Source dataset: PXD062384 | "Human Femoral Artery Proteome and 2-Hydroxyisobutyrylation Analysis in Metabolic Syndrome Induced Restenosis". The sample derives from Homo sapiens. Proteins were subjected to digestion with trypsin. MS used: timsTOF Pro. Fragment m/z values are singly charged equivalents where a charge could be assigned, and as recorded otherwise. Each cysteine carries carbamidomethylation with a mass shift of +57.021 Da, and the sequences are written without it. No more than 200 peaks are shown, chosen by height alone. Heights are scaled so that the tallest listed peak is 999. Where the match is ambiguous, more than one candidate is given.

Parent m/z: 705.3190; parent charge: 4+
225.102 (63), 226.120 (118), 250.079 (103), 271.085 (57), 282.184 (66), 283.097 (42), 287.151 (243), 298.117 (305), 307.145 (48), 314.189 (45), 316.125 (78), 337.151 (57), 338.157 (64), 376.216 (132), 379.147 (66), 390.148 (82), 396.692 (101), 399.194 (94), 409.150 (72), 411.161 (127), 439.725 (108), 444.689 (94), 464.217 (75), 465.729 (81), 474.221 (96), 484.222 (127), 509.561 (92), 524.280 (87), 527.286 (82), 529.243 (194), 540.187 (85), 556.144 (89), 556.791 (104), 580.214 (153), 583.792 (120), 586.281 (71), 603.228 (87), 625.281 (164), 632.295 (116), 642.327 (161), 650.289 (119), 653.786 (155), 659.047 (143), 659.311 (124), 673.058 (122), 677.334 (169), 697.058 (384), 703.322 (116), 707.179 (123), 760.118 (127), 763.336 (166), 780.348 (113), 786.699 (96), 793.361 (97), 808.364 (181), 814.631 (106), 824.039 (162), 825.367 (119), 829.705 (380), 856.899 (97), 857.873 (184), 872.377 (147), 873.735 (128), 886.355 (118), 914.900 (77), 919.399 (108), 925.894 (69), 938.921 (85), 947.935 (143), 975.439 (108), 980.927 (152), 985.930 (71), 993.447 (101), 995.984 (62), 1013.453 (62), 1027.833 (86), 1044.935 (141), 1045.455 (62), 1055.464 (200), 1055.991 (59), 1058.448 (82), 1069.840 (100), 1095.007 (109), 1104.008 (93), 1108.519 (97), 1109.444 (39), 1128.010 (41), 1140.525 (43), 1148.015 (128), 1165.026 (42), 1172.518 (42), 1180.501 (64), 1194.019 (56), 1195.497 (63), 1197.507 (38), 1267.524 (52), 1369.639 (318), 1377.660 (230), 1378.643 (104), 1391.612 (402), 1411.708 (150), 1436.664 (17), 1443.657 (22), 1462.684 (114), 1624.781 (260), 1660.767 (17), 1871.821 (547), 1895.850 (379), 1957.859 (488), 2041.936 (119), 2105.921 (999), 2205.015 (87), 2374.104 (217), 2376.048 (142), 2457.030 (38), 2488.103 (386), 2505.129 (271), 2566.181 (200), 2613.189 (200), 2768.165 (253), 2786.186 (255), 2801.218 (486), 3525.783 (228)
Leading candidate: unknown
Measured neutral mass: 2817.247 Da